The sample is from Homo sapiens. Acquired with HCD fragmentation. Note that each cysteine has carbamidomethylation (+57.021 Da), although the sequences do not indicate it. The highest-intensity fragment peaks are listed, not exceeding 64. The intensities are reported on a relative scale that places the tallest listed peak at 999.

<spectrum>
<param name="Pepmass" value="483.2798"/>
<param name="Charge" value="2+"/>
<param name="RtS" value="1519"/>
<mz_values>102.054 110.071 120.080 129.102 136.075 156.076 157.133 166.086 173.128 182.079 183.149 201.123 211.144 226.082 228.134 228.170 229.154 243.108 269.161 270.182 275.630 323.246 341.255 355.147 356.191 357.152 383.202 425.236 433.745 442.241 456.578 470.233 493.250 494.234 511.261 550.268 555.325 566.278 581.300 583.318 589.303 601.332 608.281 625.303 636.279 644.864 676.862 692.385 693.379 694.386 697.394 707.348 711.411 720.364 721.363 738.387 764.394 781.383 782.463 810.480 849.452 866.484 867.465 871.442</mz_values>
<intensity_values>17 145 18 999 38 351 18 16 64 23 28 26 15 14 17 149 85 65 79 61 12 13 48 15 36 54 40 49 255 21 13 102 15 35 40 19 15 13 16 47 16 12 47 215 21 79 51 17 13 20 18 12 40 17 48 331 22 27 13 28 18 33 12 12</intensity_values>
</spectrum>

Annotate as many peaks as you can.
156.076,y1
738.387,y6
433.745,y7(2+)
625.303,y5
228.170,b2
110.071,imm(H)
470.233,int INQN
269.161,y2
243.108,int NQ
357.152,int NQN
425.236,y7-NH3(2+)
721.363,y6-NH3
341.255,b3
608.281,y5-NH3
511.261,y4
383.202,y3
356.191,int INQ
494.234,y4-NH3
866.484,y7
810.480,b7
849.452,y7-NH3
697.394,b6
228.134,int IN
211.144,b2-NH3
493.250,y4-H2O
323.246,b3-H2O

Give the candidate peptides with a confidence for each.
{"VKINQNLH": "high"}

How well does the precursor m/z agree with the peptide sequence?
The m/z should be 483.2800 in theory, so the error is -0.4 ppm.